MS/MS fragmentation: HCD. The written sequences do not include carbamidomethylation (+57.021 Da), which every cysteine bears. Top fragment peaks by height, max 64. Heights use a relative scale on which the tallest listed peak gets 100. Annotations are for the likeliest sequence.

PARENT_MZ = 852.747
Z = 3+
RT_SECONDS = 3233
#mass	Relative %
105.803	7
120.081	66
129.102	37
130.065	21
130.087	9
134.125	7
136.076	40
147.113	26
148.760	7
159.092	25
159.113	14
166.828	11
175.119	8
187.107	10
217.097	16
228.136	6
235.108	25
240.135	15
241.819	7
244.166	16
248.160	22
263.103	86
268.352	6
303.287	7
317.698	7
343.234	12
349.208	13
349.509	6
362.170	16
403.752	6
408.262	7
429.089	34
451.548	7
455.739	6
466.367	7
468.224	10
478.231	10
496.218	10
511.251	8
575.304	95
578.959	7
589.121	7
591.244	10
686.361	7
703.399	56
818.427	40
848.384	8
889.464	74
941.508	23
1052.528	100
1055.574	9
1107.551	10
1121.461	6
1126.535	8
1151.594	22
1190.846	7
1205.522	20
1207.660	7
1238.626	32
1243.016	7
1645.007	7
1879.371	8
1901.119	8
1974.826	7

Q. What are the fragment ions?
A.
mz,ion
147.113,y1 +K
248.160,y2 +T
349.208,y3 +T
575.304,y5 +PE
703.399,y6 +K
818.427,y7 +D
889.464,y8 +A
1052.528,y9 +Y
1151.594,y10 +V
1238.626,y11 +S
263.103,b2 +FD
362.170,b3 +V
591.244,b5 +ND
848.384,b7 +EK
1205.522,b10 +NWG
129.102,y1-H2O
130.087,y1-NH3
235.108,a2
159.113,int SV-CO
187.107,int SV
478.231,int YADK
120.081,Imm-F
136.076,Imm-Y
159.092,Imm-W

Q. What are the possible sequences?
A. FDVNDEKNWGLSVYADKPETTK
Confidence: confident, 99%
Competing matches: n/a